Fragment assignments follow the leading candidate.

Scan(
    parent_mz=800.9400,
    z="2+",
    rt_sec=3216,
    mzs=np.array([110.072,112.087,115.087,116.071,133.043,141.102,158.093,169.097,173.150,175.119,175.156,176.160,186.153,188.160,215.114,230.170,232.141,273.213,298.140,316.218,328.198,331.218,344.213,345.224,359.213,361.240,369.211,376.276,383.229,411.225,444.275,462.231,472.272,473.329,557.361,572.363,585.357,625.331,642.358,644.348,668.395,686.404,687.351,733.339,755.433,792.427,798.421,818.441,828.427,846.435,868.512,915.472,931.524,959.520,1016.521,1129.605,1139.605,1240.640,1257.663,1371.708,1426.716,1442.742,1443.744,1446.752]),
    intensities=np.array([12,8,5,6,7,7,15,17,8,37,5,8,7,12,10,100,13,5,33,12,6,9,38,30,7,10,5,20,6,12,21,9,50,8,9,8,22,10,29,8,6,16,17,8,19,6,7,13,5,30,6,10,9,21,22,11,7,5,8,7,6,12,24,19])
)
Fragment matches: y1 +R 175.119; y2 +G 232.141; y3 +I 345.224; y6 +PAE 642.358; y8 +C[Carbamidomethyl]L 915.472; y9 +T 1016.521; y10 +I 1129.605; y11 +Q 1257.663; b1 +[TMT6plex]-N 344.213; b2 +Q 472.272; b3 +I 585.357; b4 +T 686.404; b5 +C[Carbamidomethyl] 846.435; b6 +L 959.520; y1-NH3 158.093; y2-NH3 215.114; y3-NH3 328.198; y6-NH3 625.331; y11-NH3 1240.640; b4-H2O 668.395; b5-H2O 828.427; a1 316.218; a2 444.275; a3 557.361; a5 818.441; a6 931.524; precursor-NH3(2+) 792.427; int. PA-CO 141.102; int. PA 169.097; int. PAE 298.140; int. LPAE 411.225; immonium R-NH3 112.087; immonium C(cam) 133.043; whole tag 230.170
Rank 1: [TMT6plex]-NQITC[Carbamidomethyl]LPAEIGR - 99%
Chemical formula: C65[13C]4H118N19[15N]O21S | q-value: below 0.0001 | Precursor neutral mass: 1599.865 Da

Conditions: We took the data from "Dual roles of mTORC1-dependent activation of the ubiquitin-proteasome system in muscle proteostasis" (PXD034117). The sample originates from Mus musculus. Experimental condition: material: skeletal muscle. Peptides were generated by digestion with trypsin. For these measurements the instrument was Q Exactive HF.